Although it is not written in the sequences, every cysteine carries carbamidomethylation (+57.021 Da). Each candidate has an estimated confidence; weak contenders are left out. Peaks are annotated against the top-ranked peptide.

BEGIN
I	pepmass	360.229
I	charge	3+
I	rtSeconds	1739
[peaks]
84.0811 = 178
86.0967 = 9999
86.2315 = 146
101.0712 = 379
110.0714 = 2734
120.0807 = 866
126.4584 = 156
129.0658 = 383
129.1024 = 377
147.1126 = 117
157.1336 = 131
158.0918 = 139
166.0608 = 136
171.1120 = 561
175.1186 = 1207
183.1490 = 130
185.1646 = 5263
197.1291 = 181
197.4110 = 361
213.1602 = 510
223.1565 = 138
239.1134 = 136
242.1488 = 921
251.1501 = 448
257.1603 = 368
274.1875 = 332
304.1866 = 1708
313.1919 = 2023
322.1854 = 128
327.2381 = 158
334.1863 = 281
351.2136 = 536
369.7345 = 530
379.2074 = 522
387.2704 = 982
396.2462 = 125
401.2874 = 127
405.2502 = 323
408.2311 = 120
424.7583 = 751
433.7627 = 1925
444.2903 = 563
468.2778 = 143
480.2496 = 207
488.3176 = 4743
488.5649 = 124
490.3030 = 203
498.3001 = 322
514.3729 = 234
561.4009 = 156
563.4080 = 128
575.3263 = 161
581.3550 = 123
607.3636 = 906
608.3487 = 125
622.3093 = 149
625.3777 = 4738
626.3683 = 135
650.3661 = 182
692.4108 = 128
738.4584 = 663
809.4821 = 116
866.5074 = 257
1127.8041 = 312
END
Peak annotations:
175.1186	y1 +R
274.1875	y2 +V
387.2704	y3 +I
488.3176	y4 +T
625.3777	y5 +H
313.1919	y5++
738.4584	y6 +I
369.7345	y6++
405.2502	y7++ +A
866.5074	y8 +G
433.7627	y8++
490.3030	y9++ +I
213.1602	b2 +VI
692.4108	b7
158.0918	y1-NH3
257.1603	y2-NH3
607.3636	y5-H2O
608.3487	y5-NH3
304.1866	y5-H2O++
396.2462	y7-H2O++
424.7583	y8-H2O++
185.1646	a2
101.0712	internal GA-CO
129.0658	internal GA
171.1120	internal IG
223.1565	internal IH-CO
239.1134	internal HT
242.1488	internal IGA
251.1501	internal IH
322.1854	internal AIH
379.2074	internal GAIH
86.0967	imm L/I
110.0714	imm H
ID: VIGAIHTIVR (prob. 99%)
PTMs: none
Intensity explained: 86%
Cleavages seen: 9 of 9
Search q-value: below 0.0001
Source protein: SEC7 domain-containing protein (SMACR_03809, A0A8S9A345)
Taxon: Sordaria macrospora
Precursor neutral mass: 1077.665 Da

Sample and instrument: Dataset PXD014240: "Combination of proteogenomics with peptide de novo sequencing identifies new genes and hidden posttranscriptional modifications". Species of origin: Sordaria macrospora. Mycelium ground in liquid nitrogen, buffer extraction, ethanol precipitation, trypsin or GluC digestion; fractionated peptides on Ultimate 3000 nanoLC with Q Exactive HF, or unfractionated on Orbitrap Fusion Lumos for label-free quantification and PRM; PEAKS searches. Proteins were cut into peptides with trypsin.